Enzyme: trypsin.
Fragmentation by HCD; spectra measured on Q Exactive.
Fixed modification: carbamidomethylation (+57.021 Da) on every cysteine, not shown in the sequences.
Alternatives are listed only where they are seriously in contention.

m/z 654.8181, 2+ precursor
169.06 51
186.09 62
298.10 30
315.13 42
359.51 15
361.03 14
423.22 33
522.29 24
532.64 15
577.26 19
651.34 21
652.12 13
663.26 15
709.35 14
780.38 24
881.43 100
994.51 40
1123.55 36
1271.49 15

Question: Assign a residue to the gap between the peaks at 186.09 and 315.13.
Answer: A difference of 129.04 is observed; it matches glutamate (E), residue mass 129.04.

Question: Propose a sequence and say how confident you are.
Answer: GQEITEEVFEK
Chance of being right: 99%

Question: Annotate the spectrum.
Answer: 169.06 b2-NH3; 186.09 b2; 298.10 b3-NH3; 315.13 b3; 423.22 y3; 522.29 y4; 651.34 y5; 780.38 y6; 881.43 y7; 994.51 y8; 1123.55 y9

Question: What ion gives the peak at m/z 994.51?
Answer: The peak at m/z 994.51 belongs to y8, i.e. the last 8 residues (ITEEVFEK), charge 1+.

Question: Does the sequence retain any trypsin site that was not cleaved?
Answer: Missed cleavages: none.

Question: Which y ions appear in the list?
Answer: y3, y4, y5, y6, y7, y8 and y9.